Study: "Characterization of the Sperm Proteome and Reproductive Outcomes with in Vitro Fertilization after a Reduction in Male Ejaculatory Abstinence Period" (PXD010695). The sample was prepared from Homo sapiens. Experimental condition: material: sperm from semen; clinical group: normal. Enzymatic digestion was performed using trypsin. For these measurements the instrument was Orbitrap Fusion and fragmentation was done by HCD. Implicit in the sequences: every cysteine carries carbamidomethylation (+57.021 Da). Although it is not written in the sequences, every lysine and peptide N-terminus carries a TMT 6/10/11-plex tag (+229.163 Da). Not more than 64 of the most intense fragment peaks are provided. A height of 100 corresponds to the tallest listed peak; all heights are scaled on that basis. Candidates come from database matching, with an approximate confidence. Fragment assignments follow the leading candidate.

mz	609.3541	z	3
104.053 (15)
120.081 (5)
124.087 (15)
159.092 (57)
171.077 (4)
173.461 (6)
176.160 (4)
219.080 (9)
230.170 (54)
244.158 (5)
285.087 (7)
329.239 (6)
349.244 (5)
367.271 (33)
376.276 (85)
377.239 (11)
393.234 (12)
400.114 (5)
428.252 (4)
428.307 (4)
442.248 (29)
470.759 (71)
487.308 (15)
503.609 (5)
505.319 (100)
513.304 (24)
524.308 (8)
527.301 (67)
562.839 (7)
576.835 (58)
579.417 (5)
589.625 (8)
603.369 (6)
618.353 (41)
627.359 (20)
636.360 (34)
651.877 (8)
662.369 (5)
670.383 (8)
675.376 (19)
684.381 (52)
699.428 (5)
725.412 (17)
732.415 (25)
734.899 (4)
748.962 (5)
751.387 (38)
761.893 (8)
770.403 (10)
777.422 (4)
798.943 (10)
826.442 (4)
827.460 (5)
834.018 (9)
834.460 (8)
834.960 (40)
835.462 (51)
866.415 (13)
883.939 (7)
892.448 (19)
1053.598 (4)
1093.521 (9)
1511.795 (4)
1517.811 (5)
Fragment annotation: 376.28 = y1 +K, 367.27 = y2^2 +K, 651.88 = y7^2, 725.41 = y8^2 +F, 377.24 = b1 +F, 524.31 = b2 +F, 1093.52 = b7, 349.24 = a1, 120.08 = immonium F, 230.17 = whole tag
Likeliest peptide: FFFSGYDKK (confidence 90%)
Mods: only the fixed ones; Formula: C81[13C]12H135N14[15N]3O20; Theoretical neutral mass: 1825.0383 Da; Matched intensity: 19%; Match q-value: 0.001; Species: Homo sapiens; Order taken from the database: F3-D7